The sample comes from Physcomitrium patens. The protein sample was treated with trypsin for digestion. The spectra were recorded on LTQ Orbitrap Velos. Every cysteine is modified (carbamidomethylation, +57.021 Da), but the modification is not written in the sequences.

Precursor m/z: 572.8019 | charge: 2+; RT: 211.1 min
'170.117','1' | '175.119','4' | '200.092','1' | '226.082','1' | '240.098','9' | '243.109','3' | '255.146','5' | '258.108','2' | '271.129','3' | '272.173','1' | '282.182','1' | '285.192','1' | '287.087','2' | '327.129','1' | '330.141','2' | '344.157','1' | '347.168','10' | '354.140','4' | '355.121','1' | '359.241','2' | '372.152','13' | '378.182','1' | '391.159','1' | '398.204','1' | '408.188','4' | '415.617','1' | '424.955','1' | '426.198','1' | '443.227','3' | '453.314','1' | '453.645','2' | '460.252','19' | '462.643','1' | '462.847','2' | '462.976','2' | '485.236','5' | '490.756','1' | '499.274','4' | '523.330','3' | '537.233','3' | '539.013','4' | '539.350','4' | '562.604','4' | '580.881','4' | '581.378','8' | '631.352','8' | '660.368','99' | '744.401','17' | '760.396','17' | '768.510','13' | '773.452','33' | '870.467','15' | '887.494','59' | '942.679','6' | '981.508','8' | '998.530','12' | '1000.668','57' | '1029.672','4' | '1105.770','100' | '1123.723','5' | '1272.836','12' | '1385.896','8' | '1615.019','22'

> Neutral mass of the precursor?
Evaluating 2 × (m/z − 1.00728) gives 1143.589 Da.

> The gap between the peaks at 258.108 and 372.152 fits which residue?
The gap equals 114.044 and corresponds to asparagine (N), which has a residue mass of 114.043.

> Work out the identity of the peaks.
y1: 175.119
b2-H2O: 240.098
QN internal: 243.109
b2: 258.108
y3-NH3: 330.141
a3: 344.157
y3: 347.168
b3-H2O: 354.140
b3-NH3: 355.121
b3: 372.152
y4-NH3: 443.227
y4: 460.252
b4: 485.236
y9-H2O 2+: 499.274
y6: 660.368
y7: 773.452
y8-NH3: 870.467
y8: 887.494
y9-NH3: 998.530

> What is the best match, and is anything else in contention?
1) [Acetyl]-SQNLSILGDR	near certain, 99%

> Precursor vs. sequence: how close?
Computed m/z 572.8015, giving +0.7 ppm error.

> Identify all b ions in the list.
b2, b3 and b4.

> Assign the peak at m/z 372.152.
Peak at m/z 372.152, assigned b3: the first 3 residues (SQN), charge 1+.